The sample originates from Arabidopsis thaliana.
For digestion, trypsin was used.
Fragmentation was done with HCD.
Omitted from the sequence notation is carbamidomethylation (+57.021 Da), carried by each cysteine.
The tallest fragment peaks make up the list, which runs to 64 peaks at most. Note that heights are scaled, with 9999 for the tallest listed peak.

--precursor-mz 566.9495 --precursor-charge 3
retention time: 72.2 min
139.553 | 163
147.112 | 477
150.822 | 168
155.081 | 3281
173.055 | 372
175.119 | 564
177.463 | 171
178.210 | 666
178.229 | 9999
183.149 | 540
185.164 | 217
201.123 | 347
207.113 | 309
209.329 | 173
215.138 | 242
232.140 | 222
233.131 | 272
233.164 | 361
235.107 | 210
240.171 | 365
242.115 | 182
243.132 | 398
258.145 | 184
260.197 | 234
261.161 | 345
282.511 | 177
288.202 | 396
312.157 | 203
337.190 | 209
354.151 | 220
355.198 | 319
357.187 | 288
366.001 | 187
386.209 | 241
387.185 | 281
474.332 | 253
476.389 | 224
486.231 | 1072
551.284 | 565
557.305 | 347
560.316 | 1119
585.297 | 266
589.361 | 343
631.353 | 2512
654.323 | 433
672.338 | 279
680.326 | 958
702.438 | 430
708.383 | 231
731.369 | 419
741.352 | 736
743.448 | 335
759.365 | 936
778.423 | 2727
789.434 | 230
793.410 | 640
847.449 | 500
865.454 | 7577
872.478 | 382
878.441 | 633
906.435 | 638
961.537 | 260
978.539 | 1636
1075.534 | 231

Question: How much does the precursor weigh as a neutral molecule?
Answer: (m/z − 1.00728) × 3 = 1697.827 Da.

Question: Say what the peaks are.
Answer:
147.112	y1
551.284	y4
680.326	y5
793.410	y6
357.187	b3
486.231	b4
585.297	b5
672.338	b6
759.365	b7
906.435	b8
258.145	y2-H2O
386.209	y3-H2O
387.185	y3-NH3
235.107	b4-NH3^2
654.323	b6-H2O
741.352	b7-H2O
557.305	a5
731.369	a7
878.441	a8

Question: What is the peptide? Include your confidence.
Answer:
* RAEEVSSFIEFQEK (0.99)
Looks chimeric with: GPISFASQLGR, 2+, precursor 566.81. Ions: b2 155.081, y1 175.119, y2 232.140, b4 355.198, y5 560.316, y6 631.353, y7 778.423, y8 865.454, y9 978.539